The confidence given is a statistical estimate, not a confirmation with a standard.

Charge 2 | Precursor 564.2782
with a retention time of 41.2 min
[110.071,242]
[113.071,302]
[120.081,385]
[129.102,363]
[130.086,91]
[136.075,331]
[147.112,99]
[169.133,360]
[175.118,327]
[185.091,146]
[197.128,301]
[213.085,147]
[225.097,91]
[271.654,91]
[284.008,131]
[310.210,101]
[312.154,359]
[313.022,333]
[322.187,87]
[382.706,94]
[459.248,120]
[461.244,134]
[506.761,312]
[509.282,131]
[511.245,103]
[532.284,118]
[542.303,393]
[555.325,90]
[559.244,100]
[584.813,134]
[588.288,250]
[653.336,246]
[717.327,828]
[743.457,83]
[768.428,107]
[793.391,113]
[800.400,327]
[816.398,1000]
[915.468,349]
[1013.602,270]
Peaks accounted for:
175.118 → y1 +R
322.187 → y2 +F
459.248 → y3 +H
588.288 → y4 +E
717.327 → y5 +E
816.398 → y6 +V
915.468 → y7 +V
506.761 → y8²⁺ +P
213.085 → b2 +DP
312.154 → b3 +V
185.091 → a2
169.133 → int PV-CO
197.128 → int PV
110.071 → imm H
120.081 → imm F
Best candidate: DPVVEEHFR
ID confidence: 99%
PTMs: none | Chemical formula: C50H74N14O16 | Error: +1.0 ppm | Share of listed intensity explained: 54% | Cleavages seen: 8 of 8 | Protein: Transcription cofactor vestigial-like protein 4 (VGLL4, Q14135) | Residues: 206-214 | Species: Homo sapiens | Residues whose order the peaks leave open: none

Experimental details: Derived from Homo sapiens. Fragmentation = HCD.